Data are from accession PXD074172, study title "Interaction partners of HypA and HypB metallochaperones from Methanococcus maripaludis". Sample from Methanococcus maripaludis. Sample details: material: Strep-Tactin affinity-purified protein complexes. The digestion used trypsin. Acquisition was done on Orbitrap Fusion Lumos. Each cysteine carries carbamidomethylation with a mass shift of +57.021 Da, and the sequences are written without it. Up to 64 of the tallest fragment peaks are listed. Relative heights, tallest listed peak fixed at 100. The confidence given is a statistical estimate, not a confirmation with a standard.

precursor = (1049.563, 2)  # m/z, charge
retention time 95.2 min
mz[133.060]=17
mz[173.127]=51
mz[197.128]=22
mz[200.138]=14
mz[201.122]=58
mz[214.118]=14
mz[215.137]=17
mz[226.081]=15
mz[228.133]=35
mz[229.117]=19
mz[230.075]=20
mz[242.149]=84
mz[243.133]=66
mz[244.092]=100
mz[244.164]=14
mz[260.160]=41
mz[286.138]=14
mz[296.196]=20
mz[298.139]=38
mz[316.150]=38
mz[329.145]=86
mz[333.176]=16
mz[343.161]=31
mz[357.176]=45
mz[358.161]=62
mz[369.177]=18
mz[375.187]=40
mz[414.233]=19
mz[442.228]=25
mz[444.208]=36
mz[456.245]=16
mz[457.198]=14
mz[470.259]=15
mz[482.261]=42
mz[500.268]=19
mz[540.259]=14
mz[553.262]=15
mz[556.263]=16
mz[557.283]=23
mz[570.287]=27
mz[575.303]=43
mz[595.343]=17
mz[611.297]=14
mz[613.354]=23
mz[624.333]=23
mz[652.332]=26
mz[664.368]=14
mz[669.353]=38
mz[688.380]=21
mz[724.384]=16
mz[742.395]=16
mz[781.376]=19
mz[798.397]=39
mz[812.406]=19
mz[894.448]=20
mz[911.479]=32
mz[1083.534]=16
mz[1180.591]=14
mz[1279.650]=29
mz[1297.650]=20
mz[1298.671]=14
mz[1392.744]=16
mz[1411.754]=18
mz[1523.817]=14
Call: VNDINLEIGDLTLISLDQL
Conf.: almost certain
Modifications: none
Calculated mass: 2097.1205 Da
Explained intensity: 78%
Bond coverage: 13 of 18
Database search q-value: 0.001
Organism: Methanococcus maripaludis
Peptide ends: one end was not made by the enzyme
What each peak is:
int(DQ): 244.092
b3: 329.145
y2-H2O: 242.149
y2-NH3: 243.133
y3-NH3: 358.161
int(IS): 201.122
int(IS-CO): 173.127
y3-H2O: 357.176
y5: 575.303
y2: 260.160
y3: 375.187
b7: 798.397
int(SLD-H2O): 298.139
b6: 669.353
int(SLD): 316.150
int(SLDQ): 444.208
int(IN): 228.133
b8: 911.479
int(NDI): 343.161
b12-H2O: 1279.650
b6-NH3: 652.332
b4: 442.228
y5-H2O: 557.283
int(LT-H2O): 197.128
y6: 688.380
int(ND): 230.075
b12: 1297.650
b8-NH3: 894.448
b7-NH3: 781.376
a4: 414.233
int(DI): 229.117
y13-H2O: 1411.754
int(LT): 215.137
int(DINL): 456.245
b13-H2O: 1392.744
b5: 556.263
b10: 1083.534
y4-H2O: 470.259
b14: 1523.817
int(IGD): 286.138
b2: 214.118
int(IN-CO): 200.138